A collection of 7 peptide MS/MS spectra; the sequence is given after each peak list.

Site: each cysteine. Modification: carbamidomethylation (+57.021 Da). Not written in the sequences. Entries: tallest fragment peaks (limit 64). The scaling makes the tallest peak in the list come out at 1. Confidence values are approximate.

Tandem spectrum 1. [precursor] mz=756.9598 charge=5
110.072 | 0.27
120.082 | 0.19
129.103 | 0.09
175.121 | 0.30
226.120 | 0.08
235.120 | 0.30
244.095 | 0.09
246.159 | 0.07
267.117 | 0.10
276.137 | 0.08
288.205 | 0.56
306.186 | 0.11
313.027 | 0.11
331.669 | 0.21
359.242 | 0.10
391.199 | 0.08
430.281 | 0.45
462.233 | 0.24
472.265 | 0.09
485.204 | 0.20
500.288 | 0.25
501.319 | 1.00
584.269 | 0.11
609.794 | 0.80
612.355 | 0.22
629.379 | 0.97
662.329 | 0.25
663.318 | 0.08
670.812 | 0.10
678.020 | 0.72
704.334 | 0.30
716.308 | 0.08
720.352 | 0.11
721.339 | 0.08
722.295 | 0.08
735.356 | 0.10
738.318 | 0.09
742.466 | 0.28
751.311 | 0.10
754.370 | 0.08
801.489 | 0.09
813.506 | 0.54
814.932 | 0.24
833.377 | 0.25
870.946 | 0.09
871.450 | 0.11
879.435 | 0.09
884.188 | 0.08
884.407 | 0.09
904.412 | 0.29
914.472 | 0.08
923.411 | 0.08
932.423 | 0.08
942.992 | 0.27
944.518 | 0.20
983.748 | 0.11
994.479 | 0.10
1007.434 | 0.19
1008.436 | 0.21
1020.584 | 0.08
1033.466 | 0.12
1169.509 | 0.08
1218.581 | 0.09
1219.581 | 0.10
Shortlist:
1. [+42.0106]-AHEALGQFCCALHKACQSCPSEPNTAALQAALAR: fairly high
Modifications: acetylation on the N-terminus; Cleavages seen: 8 of 33
Peak annotations: {"y5": 501.32, "y6": 629.38, "y8": 813.51, "y4": 430.28, "y1": 175.12, "y7": 742.47, "immonium H": 110.07, "y6-NH3": 612.36, "immonium F": 120.08, "y3": 359.24, "y2": 246.16}

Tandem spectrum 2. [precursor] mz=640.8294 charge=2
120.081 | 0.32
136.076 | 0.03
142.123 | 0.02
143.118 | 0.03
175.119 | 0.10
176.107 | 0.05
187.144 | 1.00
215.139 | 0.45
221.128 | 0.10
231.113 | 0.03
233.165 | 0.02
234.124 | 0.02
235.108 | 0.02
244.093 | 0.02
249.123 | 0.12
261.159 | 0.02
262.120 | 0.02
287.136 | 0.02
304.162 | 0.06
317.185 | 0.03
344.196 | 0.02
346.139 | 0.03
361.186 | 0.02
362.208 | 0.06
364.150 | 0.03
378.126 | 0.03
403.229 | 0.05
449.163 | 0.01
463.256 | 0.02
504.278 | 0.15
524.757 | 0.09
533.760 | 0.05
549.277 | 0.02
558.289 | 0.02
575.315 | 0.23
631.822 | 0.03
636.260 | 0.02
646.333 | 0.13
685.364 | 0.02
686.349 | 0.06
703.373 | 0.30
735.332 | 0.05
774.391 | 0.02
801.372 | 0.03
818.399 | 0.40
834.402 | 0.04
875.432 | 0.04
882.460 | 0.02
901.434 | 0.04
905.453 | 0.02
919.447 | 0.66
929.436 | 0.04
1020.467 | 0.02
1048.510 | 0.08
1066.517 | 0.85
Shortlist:
1. TLFTDQATVER: high
Modifications: none; Cleavages seen: 9 of 10
Peak annotations: {"a2": 187.14, "y9": 1066.52, "y8": 919.45, "b2": 215.14, "y7": 818.40, "immonium F": 120.08, "y6": 703.37, "y5": 575.32, "y4": 504.28, "int FT": 249.12, "int FT-CO": 221.13, "y1": 175.12, "y9-H2O++": 524.76, "y9-H2O": 1048.51, "y6-NH3": 686.35, "y2": 304.16, "b3": 362.21, "y3": 403.23, "y9++": 533.76, "y8-H2O": 901.43, "int FTD": 364.15, "y7-NH3": 801.37, "parent-H2O++": 631.82, "int FTD-H2O": 346.14, "int FT-H2O": 231.11, "int LF": 261.16, "int LF-CO": 233.17, "y5-NH3": 558.29, "int DQ": 244.09, "y2-NH3": 287.14, "b4": 463.26, "y6-H2O": 685.36, "b3-H2O": 344.20}

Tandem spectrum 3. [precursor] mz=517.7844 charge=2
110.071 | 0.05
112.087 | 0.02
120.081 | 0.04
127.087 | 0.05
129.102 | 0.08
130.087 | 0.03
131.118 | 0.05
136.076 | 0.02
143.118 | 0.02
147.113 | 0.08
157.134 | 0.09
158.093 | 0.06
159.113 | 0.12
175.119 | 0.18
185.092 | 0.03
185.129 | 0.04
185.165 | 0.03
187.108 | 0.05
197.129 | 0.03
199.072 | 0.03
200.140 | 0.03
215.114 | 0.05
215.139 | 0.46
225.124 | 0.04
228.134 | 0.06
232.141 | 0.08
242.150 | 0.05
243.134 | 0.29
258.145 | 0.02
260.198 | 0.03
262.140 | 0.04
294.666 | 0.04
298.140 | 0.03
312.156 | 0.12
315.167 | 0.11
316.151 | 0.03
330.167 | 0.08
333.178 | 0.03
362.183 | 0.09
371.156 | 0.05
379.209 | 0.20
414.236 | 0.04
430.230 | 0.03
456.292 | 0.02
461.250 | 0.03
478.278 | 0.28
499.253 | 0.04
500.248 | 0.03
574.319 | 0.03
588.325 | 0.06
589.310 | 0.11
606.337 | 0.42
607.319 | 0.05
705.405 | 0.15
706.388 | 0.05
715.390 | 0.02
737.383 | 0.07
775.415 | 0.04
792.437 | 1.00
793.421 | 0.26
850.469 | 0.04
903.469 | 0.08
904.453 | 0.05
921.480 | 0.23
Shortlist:
1. LQ[+0.9840]SVQVFGR: high
Modifications: deamidation on Q2; Cleavages seen: 8 of 8
Peak annotations: {"y7": 792.44, "a2": 215.14, "y5": 606.34, "b2": 243.13, "y4": 478.28, "y8": 921.48, "y3": 379.21, "y1": 175.12, "y6": 705.41, "b3-H2O": 312.16, "int SV-CO": 159.11, "int SVQ": 315.17, "y5-NH3": 589.31, "y3-NH3": 362.18, "y8-H2O": 903.47, "y2": 232.14, "b3": 330.17, "int VQ": 228.13, "y1-NH3": 158.09, "int SV": 187.11, "y2-NH3": 215.11, "y8-NH3": 904.45, "immonium F": 120.08, "int SVQV": 414.24, "b2-H2O": 225.12, "y7-NH3": 775.42, "int VQ-CO": 200.14, "int Q[+0.9840]SV": 316.15, "int Q[+0.9840]SV-H2O": 298.14, "immonium R-NH3": 112.09}

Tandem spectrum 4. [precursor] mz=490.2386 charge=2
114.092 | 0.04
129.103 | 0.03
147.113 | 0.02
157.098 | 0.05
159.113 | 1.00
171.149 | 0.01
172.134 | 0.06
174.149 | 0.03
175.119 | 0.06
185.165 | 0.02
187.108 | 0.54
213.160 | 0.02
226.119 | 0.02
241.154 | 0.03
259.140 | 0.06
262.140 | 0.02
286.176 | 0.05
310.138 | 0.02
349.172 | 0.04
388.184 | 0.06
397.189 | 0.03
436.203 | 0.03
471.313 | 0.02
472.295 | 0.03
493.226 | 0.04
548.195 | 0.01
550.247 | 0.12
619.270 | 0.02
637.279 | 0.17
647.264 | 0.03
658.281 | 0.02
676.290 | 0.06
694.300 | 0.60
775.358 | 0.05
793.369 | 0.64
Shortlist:
1. SVVGSGGSSDK: high
Modifications: none; Cleavages seen: 9 of 10
Peak annotations: {"a2": 159.11, "y9": 793.37, "y8": 694.30, "b2": 187.11, "y7": 637.28, "y6": 550.25, "y9-H2O++": 388.18, "y8-H2O": 676.29, "int VG": 157.10, "b3": 286.18, "y9-H2O": 775.36, "y5": 493.23, "y3": 349.17, "y1-H2O": 129.10, "y9++": 397.19, "y4": 436.20, "y7-H2O++": 310.14, "y2": 262.14, "y1": 147.11, "y7-H2O": 619.27}

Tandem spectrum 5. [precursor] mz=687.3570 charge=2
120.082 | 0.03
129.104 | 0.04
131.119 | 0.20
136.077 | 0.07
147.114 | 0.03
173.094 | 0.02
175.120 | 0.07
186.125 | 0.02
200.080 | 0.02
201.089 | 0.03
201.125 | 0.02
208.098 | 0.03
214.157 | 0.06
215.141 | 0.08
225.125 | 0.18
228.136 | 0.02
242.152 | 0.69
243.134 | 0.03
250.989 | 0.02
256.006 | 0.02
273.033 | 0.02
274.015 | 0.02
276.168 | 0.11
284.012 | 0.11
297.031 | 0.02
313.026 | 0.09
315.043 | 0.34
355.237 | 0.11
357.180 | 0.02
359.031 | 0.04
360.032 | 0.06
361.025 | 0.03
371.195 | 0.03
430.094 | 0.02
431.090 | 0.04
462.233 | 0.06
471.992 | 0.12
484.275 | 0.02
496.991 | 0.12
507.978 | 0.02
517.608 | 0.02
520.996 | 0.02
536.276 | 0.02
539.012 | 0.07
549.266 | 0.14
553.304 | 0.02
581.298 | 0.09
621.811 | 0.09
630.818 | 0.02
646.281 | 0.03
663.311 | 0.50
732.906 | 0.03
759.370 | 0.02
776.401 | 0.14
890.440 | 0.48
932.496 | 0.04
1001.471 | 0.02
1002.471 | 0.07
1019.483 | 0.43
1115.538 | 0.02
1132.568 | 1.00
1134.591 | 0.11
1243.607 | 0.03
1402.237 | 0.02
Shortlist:
1. LQLENINSGETR: high
Modifications: none; Cleavages seen: 10 of 11
Peak annotations: {"y10": 1132.57, "b2": 242.15, "y6": 663.31, "y8": 890.44, "y9": 1019.48, "b2-NH3": 225.13, "y5": 549.27, "y7": 776.40, "y2": 276.17, "b3": 355.24, "y11-H2O++": 621.81, "b5-NH3": 581.30, "int LE-CO": 215.14, "y1": 175.12, "y4": 462.23, "a2": 214.16, "y11-NH3": 1243.61, "y6-NH3": 646.28, "int QLE": 371.20, "int LE": 243.13, "y11++": 630.82, "y10-NH3": 1115.54, "b4": 484.28, "y9-H2O": 1001.47, "int LEN": 357.18, "int NI": 228.14, "y7-NH3": 759.37}

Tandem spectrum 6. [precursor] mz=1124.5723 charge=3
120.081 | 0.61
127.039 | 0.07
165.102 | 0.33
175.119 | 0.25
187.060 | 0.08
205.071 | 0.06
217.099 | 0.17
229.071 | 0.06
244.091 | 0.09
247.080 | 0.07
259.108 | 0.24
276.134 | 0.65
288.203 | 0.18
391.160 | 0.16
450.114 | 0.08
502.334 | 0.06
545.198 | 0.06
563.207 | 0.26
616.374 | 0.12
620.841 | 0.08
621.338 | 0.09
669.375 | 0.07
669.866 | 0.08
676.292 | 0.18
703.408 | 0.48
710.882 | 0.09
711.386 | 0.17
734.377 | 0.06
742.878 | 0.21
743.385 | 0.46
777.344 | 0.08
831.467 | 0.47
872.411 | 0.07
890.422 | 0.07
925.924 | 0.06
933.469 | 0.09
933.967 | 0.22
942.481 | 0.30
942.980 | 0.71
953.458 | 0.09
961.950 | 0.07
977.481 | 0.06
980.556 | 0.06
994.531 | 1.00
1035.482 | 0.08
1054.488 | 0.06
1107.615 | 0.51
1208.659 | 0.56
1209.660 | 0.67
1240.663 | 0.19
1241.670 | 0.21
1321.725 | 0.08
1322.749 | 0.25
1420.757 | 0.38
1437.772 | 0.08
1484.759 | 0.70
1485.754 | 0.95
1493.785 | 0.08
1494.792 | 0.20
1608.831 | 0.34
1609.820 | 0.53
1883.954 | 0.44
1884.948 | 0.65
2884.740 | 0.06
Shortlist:
1. [+42.0106]-SLKASCLYGQLPKFQDGDLTLYQSNTILR: fairly high
Modifications: acetylation on the N-terminus; Cleavages seen: 12 of 28
Peak annotations: {"y8": 994.53, "y10 iso1": 1209.66, "y16 iso1": 1884.95, "immonium F": 120.08, "y10": 1208.66, "y9": 1107.62, "y6": 703.41, "y7": 831.47, "y16": 1883.95, "y14": 1608.83, "y16++": 942.48, "y1": 175.12, "y16-NH3++": 933.97, "y2": 288.20, "int FQD": 391.16, "y5": 616.37, "y16-H2O++": 933.47, "y13": 1493.79, "y4": 502.33}

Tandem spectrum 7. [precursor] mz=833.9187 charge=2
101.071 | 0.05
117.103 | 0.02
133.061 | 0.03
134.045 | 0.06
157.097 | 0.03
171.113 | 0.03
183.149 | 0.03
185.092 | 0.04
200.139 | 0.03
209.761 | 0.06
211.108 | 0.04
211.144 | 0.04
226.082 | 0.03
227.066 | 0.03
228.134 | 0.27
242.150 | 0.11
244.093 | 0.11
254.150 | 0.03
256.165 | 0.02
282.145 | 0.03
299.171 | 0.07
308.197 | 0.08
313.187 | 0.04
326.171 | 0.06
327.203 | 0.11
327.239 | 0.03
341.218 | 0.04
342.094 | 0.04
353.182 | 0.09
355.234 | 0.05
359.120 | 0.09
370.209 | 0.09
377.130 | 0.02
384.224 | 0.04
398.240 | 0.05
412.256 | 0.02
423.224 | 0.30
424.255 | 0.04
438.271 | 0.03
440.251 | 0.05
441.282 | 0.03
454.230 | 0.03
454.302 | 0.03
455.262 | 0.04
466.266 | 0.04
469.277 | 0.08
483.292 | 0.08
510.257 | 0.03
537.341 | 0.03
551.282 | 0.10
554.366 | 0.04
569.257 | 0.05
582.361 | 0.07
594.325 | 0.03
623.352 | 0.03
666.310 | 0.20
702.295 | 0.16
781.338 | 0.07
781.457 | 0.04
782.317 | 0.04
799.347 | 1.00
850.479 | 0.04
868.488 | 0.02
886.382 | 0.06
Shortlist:
1. VQVAALQASPPLDQDD: high
Modifications: none; Cleavages seen: 10 of 15
Peak annotations: {"y7": 799.35, "int PPLD": 423.22, "b2": 228.13, "int PPLDQD": 666.31, "y6": 702.30, "int LQ": 242.15, "b3": 327.20, "int DQ": 244.09, "int PPLDQ": 551.28, "int QVAA": 370.21, "int ASPP": 353.18, "y3-H2O": 359.12, "b5": 469.28, "int PPL": 308.20, "b6": 582.36, "int QVA": 299.17, "y7-H2O": 781.34, "y8": 886.38, "int PLD": 326.17, "y1": 134.05, "b4": 398.24, "int VAAL": 355.23, "int PLDQD": 569.26, "immonium Q": 101.07, "y7-NH3": 782.32, "int AALQ": 384.22, "int PL": 211.14, "int ALQ": 313.19, "int SP": 185.09, "b2-NH3": 211.11, "b8": 781.46, "a6": 554.37, "b9-H2O": 850.48, "int PL-CO": 183.15, "int SPP": 282.15, "a2": 200.14, "int SP-CO": 157.10, "int VA": 171.11, "int PLDQ": 454.23, "a5": 441.28, "int AAL": 256.17, "y3": 377.13, "b9": 868.49}

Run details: Sample species: Homo sapiens. The peptide ions were fragmented by HCD.